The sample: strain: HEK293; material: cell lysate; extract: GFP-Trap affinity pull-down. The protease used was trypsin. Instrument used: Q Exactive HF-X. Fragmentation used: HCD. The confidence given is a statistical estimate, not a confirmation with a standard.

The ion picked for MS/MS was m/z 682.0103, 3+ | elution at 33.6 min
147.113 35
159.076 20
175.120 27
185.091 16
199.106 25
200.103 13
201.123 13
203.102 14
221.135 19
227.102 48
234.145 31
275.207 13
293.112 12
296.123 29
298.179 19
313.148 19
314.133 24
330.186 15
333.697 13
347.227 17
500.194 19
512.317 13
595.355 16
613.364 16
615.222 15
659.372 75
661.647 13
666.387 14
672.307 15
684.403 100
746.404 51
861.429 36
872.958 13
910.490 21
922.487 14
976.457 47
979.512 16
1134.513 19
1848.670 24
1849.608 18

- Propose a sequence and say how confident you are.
  KAALQTAPESADDSPSQLSK
Probability correct: 99%
Other contenders: none

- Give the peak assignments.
  m/z 147.113: y1
m/z 159.076: internal SA
m/z 185.091: internal SP
m/z 199.106: internal PE-CO
m/z 201.123: internal LS
m/z 227.102: internal PE
m/z 234.145: y2
m/z 296.123: internal PES-H2O
m/z 298.179: b6-H2O++
m/z 313.148: internal PSQ
m/z 314.133: internal PES
m/z 330.186: y6++
m/z 333.697: b7-H2O++
m/z 347.227: y3
m/z 500.194: internal PESAD
m/z 512.317: b5
m/z 595.355: b6-H2O
m/z 613.364: b6
m/z 615.222: internal PESADD
m/z 659.372: y6
m/z 666.387: b7-H2O
m/z 672.307: y13-NH3++
m/z 684.403: b7
m/z 746.404: y7
m/z 861.429: y8
m/z 910.490: b9
m/z 976.457: y9
m/z 979.512: b10-H2O
m/z 1134.513: y11

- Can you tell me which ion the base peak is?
  m/z 684.403 represents b7, namely the first 7 residues (KAALQTA), charge 1+.

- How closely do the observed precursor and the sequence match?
  Calculated m/z: 682.0113; error: -1.4 ppm.

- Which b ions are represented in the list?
  b5, b6, b7 and b9.

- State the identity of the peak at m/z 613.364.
  The peak at m/z 613.364 belongs to b6, i.e. the first 6 residues (KAALQT), charge 1+.